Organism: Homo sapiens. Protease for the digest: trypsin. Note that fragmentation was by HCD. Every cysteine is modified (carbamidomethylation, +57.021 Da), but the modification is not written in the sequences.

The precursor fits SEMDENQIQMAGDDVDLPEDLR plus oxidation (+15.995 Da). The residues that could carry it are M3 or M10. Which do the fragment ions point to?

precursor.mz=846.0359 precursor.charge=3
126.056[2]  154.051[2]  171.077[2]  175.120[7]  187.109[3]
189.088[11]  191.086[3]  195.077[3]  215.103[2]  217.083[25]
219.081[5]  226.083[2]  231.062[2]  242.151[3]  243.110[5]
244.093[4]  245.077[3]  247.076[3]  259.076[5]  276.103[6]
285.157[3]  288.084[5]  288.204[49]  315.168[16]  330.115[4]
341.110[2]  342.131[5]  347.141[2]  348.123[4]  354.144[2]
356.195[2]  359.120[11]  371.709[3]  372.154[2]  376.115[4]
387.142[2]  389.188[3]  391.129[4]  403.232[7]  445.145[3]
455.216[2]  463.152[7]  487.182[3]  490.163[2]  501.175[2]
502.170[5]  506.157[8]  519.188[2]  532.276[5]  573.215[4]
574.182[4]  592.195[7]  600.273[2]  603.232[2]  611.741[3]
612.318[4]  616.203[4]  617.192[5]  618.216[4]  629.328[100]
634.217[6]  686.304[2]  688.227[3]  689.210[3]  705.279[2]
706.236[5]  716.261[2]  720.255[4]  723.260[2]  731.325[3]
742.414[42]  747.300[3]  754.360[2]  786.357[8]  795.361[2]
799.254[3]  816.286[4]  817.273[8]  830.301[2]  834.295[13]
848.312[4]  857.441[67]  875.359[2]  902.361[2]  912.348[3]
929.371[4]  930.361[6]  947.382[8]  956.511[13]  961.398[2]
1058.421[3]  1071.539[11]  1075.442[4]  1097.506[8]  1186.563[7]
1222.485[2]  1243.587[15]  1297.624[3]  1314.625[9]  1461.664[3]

SEMDENQIQM(ox)AGDDVDLPEDLR, modified at M10. b5 at 592.195, b7 at 834.295 and b8 at 947.382 can be explained by M10 but not by M3.

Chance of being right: 99%
Peaks accounted for:
- y1, 175.120
- y2, 288.204
- y3, 403.232
- y4, 532.276
- y5, 629.328
- y5 2+, 315.168
- y6, 742.414
- y6 2+, 371.709
- y7, 857.441
- y8, 956.511
- y9, 1071.539
- y10, 1186.563
- y11, 1243.587
- y12, 1314.625
- y13, 1461.664
- y14 2+, 795.361
- b2, 217.083
- b3, 348.123
- b4, 463.152
- b5, 592.195
- b6, 706.236
- b7, 834.295
- b8, 947.382
- b9, 1075.442
- b10, 1222.485
- y14-H2O 2+, 786.357
- b3-H2O, 330.115
- b4-H2O, 445.145
- b5-H2O, 574.182
- b6-H2O, 688.227
- b6-NH3, 689.210
- b7-H2O, 816.286
- b7-NH3, 817.273
- b8-H2O, 929.371
- b8-NH3, 930.361
- b9-NH3, 1058.421
- a2, 189.088
- internal DV-CO, 187.109
- internal M(ox)A-CO, 191.086
- internal DV, 215.103
- internal M(ox)A, 219.081
- internal EN-H2O, 226.083
- internal DD, 231.062
- internal QI, 242.151
- internal NQ, 243.110
- internal EN, 244.093
- internal DE, 245.077
- internal MD, 247.076
- internal QM(ox), 276.103
- internal GDD, 288.084
- internal DEN-H2O, 341.110
- internal PED, 342.131
- internal QM(ox)A, 347.141
- internal ENQ-H2O, 354.144
- internal NQI, 356.195
- internal DEN, 359.120
- internal ENQ, 372.154
- internal IQM(ox), 389.188
- internal M(ox)AGD, 391.129
- internal DLPE, 455.216
- internal DENQ, 487.182
- internal MDEN, 490.163